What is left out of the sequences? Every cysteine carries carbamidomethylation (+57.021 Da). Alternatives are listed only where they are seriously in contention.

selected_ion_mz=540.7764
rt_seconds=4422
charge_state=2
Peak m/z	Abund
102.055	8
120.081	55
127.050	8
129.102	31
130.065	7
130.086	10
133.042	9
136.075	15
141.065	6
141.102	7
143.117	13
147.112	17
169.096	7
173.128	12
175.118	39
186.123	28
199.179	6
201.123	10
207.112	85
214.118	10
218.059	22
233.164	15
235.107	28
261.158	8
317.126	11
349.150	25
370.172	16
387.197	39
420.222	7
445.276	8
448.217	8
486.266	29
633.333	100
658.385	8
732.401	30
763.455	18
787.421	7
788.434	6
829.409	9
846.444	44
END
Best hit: SFNVFVPDR
ID confidence: secure, 99%
Mods: none
Elemental formula: C50H73N13O14
Calculated mass: 1079.5400 Da
Precursor error: -1.6 ppm
Explained intensity: 66%
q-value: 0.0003
Protein match: Uncharacterized protein (AXG93_163s1270, A0A176VCA7)
Protein positions: 1072-1080
Taxon: Marchantia polymorpha
Neutral mass: 1079.538 Da
Order not fixed by the main ion series: S1-F2, P7-D8
Peak annotations: 120.08 (F immonium); 175.12 (y1); 186.12 (int(NV-CO)); 207.11 (a2); 214.12 (int(NV)); 235.11 (b2); 349.15 (b3); 370.17 (y3-NH3); 387.20 (y3); 420.22 (a4); 448.22 (b4); 486.27 (y4); 633.33 (y5); 732.40 (y6); 846.44 (y7)

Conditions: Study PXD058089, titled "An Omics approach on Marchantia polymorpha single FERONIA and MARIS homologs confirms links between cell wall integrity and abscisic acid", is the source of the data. organism=Marchantia polymorpha. Conditions of this sample: run type: fraction series; material: thallus with rhizoids; pooled conditions: Tak-1, Tak-2, Mpfer-1, Mpmri-1; extract: strong cation exchange fractionation; fraction: SCX fraction 7. The digesting enzyme was trypsin. Note that the data were acquired on Q Exactive Plus with HCD fragmentation.